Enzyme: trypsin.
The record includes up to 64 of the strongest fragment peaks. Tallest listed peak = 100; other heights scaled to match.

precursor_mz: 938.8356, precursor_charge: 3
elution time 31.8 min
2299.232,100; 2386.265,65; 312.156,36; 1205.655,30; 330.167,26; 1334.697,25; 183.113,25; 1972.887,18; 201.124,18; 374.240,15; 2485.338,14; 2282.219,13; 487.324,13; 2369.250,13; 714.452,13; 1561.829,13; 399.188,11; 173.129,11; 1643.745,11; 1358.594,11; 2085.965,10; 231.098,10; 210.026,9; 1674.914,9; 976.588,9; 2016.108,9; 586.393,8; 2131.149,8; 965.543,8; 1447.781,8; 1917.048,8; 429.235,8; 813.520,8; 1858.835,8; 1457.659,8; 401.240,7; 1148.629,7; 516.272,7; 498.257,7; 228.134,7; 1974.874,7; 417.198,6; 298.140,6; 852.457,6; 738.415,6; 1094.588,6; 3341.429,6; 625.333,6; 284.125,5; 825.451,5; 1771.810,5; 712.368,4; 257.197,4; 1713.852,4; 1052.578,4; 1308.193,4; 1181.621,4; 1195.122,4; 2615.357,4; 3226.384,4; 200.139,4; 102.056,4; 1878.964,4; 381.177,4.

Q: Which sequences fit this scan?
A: VTEVSPADVNKLNIEGGDYVQVINIK - 99%

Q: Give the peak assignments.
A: 2299.232 y21, 2386.265 y22, 312.156 b3-H2O, 1205.655 y11, 330.167 b3, 1334.697 y12, 183.113 b2-H2O, 201.124 b2, 374.240 y3, 2485.338 y23, 2282.219 y21-NH3, 487.324 y4, 2369.250 y22-NH3, 714.452 y6, 1561.829 y14, 173.129 a2, 231.098 internal-TE, 1674.914 y15, 976.588 y8, 2016.108 y18, 586.393 y5, 2131.149 y19, 1447.781 y13, 1917.048 y17, 429.235 b4, 813.520 y7, 401.240 a4, 1148.629 y10, 516.272 b5, 498.257 b5-H2O, 228.134 internal-LN, 417.198 internal-TEVS, 625.333 internal-PADVNK, 284.125 internal-PAD, 200.139 internal-LN-CO, 102.056 imm. E

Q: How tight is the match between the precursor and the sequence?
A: Calc. m/z 938.8343, error +1.4 ppm.